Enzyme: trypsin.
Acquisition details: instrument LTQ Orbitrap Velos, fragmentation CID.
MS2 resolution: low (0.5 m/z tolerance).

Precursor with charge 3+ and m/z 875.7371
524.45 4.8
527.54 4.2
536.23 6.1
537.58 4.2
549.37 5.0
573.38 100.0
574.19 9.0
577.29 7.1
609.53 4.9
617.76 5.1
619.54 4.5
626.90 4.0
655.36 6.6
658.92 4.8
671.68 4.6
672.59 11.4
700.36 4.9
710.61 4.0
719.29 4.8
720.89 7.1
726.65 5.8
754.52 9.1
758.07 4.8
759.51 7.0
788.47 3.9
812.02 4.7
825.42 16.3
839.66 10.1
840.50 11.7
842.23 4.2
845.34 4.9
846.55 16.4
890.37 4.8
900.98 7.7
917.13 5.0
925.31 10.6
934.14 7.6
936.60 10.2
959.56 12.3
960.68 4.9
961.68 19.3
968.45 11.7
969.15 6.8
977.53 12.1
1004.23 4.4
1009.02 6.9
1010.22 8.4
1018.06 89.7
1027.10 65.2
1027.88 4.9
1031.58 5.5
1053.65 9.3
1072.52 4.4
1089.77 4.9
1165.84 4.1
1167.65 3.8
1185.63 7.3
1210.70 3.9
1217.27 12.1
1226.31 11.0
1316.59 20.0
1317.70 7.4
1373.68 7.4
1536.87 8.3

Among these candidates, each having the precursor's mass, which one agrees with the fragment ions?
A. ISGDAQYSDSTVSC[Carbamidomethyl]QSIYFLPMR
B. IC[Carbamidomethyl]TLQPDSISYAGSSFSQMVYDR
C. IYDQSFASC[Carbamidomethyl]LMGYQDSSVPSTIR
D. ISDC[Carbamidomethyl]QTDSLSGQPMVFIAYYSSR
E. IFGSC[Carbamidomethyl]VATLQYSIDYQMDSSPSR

C, sequence IYDQSFASC[Carbamidomethyl]LMGYQDSSVPSTIR. Matching b and y ions: 2 for A, 0 for B, 20 for C, 2 for D and 1 for E.

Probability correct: 0.99
Ion assignments: y5+ = 573.38; y5+ isotope = 574.19; y11++ = 626.90; b11++ = 658.92; y6+ = 672.59; y13++ = 720.89; b6+ = 754.52; y7+ = 759.51; b7+ = 825.42; y8+ = 846.55; y16++ = 900.98; b16++ = 934.14; y17++ = 936.60; y9+ = 961.68; b17-H2O++ = 968.45; b17++ = 977.53; y18++ = 1010.22; b18-H2O++ = 1018.06; b18++ = 1027.10; y19++ = 1053.65; b9+ = 1072.52; y10+ = 1089.77; b10-H2O+ = 1167.65; b10+ = 1185.63; b22-H2O++ = 1217.27; b22++ = 1226.31; b11+ = 1316.59; b11+ isotope = 1317.70; b12+ = 1373.68; b13+ or y14-NH3+ = 1536.87